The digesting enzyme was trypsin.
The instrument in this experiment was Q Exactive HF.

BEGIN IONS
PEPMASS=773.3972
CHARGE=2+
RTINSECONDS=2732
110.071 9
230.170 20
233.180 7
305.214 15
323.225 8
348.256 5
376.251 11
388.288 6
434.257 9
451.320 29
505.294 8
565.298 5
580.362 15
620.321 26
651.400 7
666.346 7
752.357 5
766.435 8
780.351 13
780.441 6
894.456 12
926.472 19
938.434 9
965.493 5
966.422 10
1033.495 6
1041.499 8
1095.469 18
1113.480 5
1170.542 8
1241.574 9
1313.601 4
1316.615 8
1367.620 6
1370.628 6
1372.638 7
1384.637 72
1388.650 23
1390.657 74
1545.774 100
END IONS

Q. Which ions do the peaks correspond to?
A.
| m/z | ion |
|---|---|
| 451.320 | y(1) |
| 580.362 | y(2) |
| 766.435 | y(3) |
| 926.472 | y(4) |
| 1041.499 | y(5) |
| 1170.542 | y(6) |
| 376.251 | b(1) |
| 505.294 | b(2) |
| 620.321 | b(3) |
| 780.351 | b(4) |
| 966.422 | b(5) |
| 1095.469 | b(6) |
| 348.256 | a(1) |
| 752.357 | a(4) |
| 938.434 | a(5) |
| 305.214 | tag ion |

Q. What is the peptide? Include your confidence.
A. {"[+304.2071]-AEDC[+57.0215]WEK[+304.2071]": "99%"}

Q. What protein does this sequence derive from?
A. 4-hydroxybenzoate polyprenyltransferase, mitochondrial (Coq2, Q499N4), residues 326 to 332.